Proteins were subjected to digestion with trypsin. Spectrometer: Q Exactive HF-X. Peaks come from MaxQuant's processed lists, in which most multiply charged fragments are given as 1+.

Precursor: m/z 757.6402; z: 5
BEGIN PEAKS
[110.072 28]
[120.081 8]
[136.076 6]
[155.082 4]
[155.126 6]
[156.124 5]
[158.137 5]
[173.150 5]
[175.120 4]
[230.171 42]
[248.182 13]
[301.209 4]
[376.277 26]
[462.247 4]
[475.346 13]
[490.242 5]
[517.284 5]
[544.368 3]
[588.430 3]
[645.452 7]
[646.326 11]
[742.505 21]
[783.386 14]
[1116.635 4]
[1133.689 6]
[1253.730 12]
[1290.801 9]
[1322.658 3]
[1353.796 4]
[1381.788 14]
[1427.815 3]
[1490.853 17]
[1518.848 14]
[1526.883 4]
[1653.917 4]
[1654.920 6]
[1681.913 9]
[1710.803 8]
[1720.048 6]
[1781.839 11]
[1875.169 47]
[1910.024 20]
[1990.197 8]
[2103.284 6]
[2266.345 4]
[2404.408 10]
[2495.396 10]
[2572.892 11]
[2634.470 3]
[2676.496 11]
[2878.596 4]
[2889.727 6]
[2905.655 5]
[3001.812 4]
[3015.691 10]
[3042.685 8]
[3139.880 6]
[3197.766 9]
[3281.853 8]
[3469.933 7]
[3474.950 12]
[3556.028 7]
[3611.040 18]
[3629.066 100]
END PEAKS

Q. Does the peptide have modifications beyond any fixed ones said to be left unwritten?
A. Yes. Reportable: a TMT 6/10/11-plex tag on the N-terminus, a TMT 6/10/11-plex tag on K7, a TMT 6/10/11-plex tag on K14 and a TMT 6/10/11-plex tag on K24.

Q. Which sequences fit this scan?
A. [TMT6plex]-ASEEHLK[TMT6plex]QHYIDLK[TMT6plex]DRPFFPGLVK[TMT6plex]
Assignment confidence: 99%
Alternative assignments: none found

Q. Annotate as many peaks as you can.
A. 1875.17 = y12; 230.17 = intact tag; 110.07 = imm H; 376.28 = y1; 742.51 = y5; 1910.02 = b12; 1490.85 = a9; 783.39 = b5; 1381.79 = b8; 1518.85 = b9; 475.35 = y2; 1253.73 = b7; 646.33 = b4; 2495.40 = b15; 1681.91 = b10; 120.08 = imm F; 1990.20 = y13; 3042.69 = b19; 645.45 = y4; 1133.69 = y8; 2103.28 = y14; 136.08 = imm Y; 1654.92 = a10 13C; 517.28 = b3; 1653.92 = a10; 301.21 = b1; 2266.35 = y15; 155.08 = internal PG; 3001.81 = y19; 1353.80 = a8; 2878.60 = b18-NH3; 2634.47 = b16-NH3; 588.43 = y3

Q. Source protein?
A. Putative nucleoside diphosphate kinase (NME2P1, O60361), residues 28 to 51 (not unique: other genes encoding it, 1).

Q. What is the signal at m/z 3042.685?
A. Identity of m/z 3042.685: b19 - the first 19 residues (ASEEHLKQHYIDLKDRPFF), charge 1+.